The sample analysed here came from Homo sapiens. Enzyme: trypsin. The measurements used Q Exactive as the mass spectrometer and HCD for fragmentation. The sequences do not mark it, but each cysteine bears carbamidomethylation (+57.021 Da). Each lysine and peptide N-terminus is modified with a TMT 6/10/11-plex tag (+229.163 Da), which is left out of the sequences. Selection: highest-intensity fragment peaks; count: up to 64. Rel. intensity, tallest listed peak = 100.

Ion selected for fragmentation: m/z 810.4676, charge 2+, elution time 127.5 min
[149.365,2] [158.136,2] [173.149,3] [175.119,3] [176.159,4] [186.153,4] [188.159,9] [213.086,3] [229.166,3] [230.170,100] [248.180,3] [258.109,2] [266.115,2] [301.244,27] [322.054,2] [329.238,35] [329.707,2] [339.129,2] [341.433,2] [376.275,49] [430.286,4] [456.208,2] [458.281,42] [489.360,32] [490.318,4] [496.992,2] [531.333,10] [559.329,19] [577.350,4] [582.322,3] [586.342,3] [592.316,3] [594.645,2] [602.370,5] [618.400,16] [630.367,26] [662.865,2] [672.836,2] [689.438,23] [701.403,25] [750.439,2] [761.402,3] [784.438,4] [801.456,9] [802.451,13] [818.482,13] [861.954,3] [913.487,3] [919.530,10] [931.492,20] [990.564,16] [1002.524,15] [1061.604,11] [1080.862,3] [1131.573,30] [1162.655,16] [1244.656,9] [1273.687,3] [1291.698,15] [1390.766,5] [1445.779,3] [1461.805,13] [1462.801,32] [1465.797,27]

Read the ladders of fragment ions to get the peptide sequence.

Precursor at m/z 810.4676 and 2+, hence neutral mass 1618.921 Da.

y series read C-terminus first; origin at water plus a proton (19.018):
y1 376.275: +357.257 = K(+229.16)
y2 489.360: +113.085 = L/I
y3 618.400: +129.040 = E
y4 689.438: +71.038 = A
y5 818.482: +129.044 = E
y6 919.530: +101.048 = T
y7 990.564: +71.034 = A
y8 1061.604: +71.040 = A
y9 1162.655: +101.051 = T
y10 1291.698: +129.043 = E
Remaining mass between the last y ion and MH+: 328.23 = V with the terminal +229.16

b series, read from the N-terminus, beginning at a proton (1.007):
b1 329.238: +328.231 = V with the terminal +229.16
b2 458.281: +129.043 = E
b3 559.329: +101.048 = T
b4 630.367: +71.038 = A
b5 701.403: +71.036 = A
b6 802.451: +101.048 = T
b7 931.492: +129.041 = E
b8 1002.524: +71.032 = A
b9 1131.573: +129.049 = E
b10 1244.656: +113.083 = L/I
Beyond the last b ion, up to the whole peptide (MH+, less water): 357.26 = K(+229.16)

Answer: the peptide is VETAATEAELK, with calculated mass 1618.918 Da. Telling L from I takes more than these masses.

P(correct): 99%
Annotated peaks: 230.17 tag ion | 376.28 y1 | 458.28 b2 | 329.24 b1 | 489.36 y2 | 1131.57 b9 | 301.24 a1 | 630.37 b4 | 701.40 b5 | 689.44 y4 | 931.49 b7 | 559.33 b3 | 618.40 y3 | 990.56 y7 | 1162.66 y9 | 1002.52 b8 | 1291.70 y10 | 818.48 y5 | 802.45 b6 | 1061.60 y8 | 919.53 y6 | 531.33 a3 | 801.46 p-H2O^2 | 1244.66 b10 | 602.37 a4 | 784.44 b6-H2O | 430.29 a2 | 913.49 b7-H2O | 1273.69 y10-H2O